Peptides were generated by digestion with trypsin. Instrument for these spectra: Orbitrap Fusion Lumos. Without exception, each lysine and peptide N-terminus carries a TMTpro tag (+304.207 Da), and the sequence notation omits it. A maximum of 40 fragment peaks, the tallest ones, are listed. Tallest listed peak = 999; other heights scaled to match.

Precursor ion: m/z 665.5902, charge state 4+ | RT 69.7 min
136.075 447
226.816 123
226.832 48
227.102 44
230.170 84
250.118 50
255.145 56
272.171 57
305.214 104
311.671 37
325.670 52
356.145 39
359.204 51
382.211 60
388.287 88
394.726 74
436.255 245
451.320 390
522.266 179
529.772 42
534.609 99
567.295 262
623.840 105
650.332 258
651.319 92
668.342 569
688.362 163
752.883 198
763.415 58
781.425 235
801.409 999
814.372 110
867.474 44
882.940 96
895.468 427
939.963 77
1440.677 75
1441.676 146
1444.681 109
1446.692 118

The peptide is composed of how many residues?
Length: 16 residues.

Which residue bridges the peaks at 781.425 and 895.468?
That is a gap of 114.043, so it matches asparagine (N) (residue mass 114.043).

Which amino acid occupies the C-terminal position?
Arginine, written R.

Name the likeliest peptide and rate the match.
MMTLNYPEEKYEYSPR
How sure: near certain
Could also be: -

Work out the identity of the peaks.
mz,ion
272.171,y2
359.204,y3
522.266,y4
814.372,y6
623.840,y7++
688.362,y8++
752.883,y9++
801.409,y10++
534.609,y10+++
882.940,y11++
939.963,y12++
436.255,b1
567.295,b2
668.342,b3
781.425,b4
895.468,b5
255.145,y2-NH3
650.332,b3-H2O
763.415,b4-H2O
867.474,a5
227.102,internal PE
356.145,internal PEE
136.075,Y immonium
305.214,tag ion

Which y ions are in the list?
y2, y3, y4, y6, y7, y8, y9, y10, y11 and y12.

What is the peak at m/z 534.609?
The signal at m/z 534.609 corresponds to y10+++, namely the last 10 residues (PEEKYEYSPR), charge 3+.

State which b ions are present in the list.
b1, b2, b3, b4 and b5.

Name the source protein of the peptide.
NADH-quinone oxidoreductase subunit I (nuoI, Q6MIR9), residues 39 to 54.